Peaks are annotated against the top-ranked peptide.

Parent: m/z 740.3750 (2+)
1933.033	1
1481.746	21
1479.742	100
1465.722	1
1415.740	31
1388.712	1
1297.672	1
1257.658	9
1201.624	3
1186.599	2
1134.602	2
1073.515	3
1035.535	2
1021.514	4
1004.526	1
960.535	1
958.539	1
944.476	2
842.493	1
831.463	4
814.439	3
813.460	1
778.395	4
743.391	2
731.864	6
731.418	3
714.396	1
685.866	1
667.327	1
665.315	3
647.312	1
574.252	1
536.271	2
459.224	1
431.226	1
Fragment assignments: 1479.74 p+, 731.86 p-NH3++, 778.40 y6+, 1021.51 y8+, 665.32 y5+, 1073.52 b9+, 536.27 y4+, 944.48 b8+, 1134.60 y9+, 1186.60 b10+, 647.31 y5-H2O+, 574.25 b5+, 459.22 b4+, 1297.67 y10+, 431.23 a4+, 842.49 y7-CH4SO+, 667.33 b11++
Best candidate: (pyro)-QAYIDKLEELM(ox)K
Reliability: 0.99
Modifications: cyclisation to pyroglutamate on the N-terminus and oxidation on M11
Monoisotopic mass: 1478.7327 Da
Precursor mass error: +1.9 ppm
Cleavages seen: 10 of 11
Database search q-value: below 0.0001
Source protein: Heat shock protein 105 kDa (Hsph1, Q61699)
Precursor neutral mass: 1478.735 Da

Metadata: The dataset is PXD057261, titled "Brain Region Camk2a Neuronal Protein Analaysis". In terms of species, the sample is from Mus musculus. Sample details: extract: BONCAT-labelled protein enrichment (DBCO beads). Peptides were generated by digestion with trypsin. Measurements were performed with timsTOF Pro as the instrument.